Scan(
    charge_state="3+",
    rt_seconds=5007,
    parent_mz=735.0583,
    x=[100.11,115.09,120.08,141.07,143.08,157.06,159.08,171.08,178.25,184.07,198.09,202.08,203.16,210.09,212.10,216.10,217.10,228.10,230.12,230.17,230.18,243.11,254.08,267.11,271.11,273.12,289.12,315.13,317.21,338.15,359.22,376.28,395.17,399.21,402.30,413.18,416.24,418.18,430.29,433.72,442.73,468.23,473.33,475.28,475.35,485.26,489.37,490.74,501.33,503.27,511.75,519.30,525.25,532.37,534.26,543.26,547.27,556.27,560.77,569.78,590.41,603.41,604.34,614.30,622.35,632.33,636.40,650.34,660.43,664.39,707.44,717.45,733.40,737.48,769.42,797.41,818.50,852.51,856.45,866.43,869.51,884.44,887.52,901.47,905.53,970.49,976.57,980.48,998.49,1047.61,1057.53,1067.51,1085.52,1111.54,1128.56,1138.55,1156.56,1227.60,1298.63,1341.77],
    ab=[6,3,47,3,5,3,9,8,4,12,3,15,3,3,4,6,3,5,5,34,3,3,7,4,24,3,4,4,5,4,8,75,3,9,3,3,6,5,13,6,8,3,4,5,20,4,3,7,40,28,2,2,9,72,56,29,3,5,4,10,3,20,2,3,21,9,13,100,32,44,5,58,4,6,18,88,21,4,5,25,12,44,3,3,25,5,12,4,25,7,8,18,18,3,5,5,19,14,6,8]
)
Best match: [+229.1629]-EGSFFSNSAAASTGGAGVK[+229.1629]
How sure: secure
Chemical formula: C90[13C]8H153N23[15N]2O32 | Precursor mass error: +9.4 ppm | Protein's organism: Desulfitobacterium hafniense
Peaks accounted for:
115.09 int AA-CO
120.08 Imm-F
141.07 int SA-H2O
143.08 int AA
159.08 int SA
184.07 int SN-H2O
198.09 int TGG-H2O
202.08 int SN
212.10 int SAA-H2O
216.10 int TGG
230.12 int SAA
230.17 intact tag
243.11 int GGAG
271.11 int SNS-H2O
273.12 int NSA
289.12 int SNS
359.22 b1
376.28 y1
416.24 b2
475.28 a3
475.35 y2
485.26 b3-H2O
503.27 b3
532.37 y3
603.41 y4
622.35 a4
632.33 b4-H2O
650.34 b4
660.43 y5
717.45 y6
769.42 a5
797.41 b5
818.50 y7
856.45 a6
866.43 b6-H2O
884.44 b6
887.52 y8-H2O
905.53 y8
970.49 a7
976.57 y9
980.48 b7-H2O
998.49 b7
1047.61 y10
1057.53 a8
1067.51 b8-H2O
1085.52 b8
1128.56 a9
1138.55 b9-H2O
1156.56 b9
1227.60 b10
1298.63 b11

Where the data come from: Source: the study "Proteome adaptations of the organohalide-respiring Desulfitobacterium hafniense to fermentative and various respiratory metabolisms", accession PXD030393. Species sampled: Desulfitobacterium hafniense DCB-2. Recorded for this sample: strain: DCB-2; material: cells; extract: OFF-Gel peptide fraction; fraction: 05. Proteins were proteolysed with trypsin. Spectra from Orbitrap Fusion Lumos, fragmentation method HCD.